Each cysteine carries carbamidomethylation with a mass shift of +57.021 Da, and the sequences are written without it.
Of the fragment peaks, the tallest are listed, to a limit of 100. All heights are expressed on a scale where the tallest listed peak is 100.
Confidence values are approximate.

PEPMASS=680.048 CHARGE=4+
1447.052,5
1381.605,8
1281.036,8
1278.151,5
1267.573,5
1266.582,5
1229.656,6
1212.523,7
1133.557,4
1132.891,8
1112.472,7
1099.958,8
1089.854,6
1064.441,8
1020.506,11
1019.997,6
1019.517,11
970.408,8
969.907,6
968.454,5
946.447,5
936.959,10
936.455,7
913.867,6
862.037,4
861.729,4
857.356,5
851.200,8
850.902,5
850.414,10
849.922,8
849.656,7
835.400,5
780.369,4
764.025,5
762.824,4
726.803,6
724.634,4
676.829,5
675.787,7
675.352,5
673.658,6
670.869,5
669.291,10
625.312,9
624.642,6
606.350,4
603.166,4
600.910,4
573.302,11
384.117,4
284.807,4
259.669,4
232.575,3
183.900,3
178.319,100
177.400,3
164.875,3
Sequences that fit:
1) FMAQVADKDAGDDEAMHYDADFVR - high, 90%
Mods: none; Formula: C116H169N31O41S2; Theoretical neutral mass: 2716.1534 Da; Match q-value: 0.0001; Residues the ladder does not order: F1-Q4, V5-D7, D9-D12, E14-D19, D21-R24
Peak assignments:
z11^2+ 669.291
parent-17^4+ 675.787
z12^2+ 726.803
c7 780.369
y16^2+ 913.867
z17^2+ 969.907
z17^2+ iso1 970.408
c19^2+ 1064.441
c20^2+ 1099.958
z20^2+ 1112.472
c12 1266.582
c13 1381.605

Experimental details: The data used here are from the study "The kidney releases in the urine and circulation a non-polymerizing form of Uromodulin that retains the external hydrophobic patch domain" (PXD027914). The sample: organism: Homo sapiens; method: Orbitrap Fusion Lumos, trypsin digest, EThcD. Digestion protease: trypsin. For these spectra the fragmentation method was EThcD.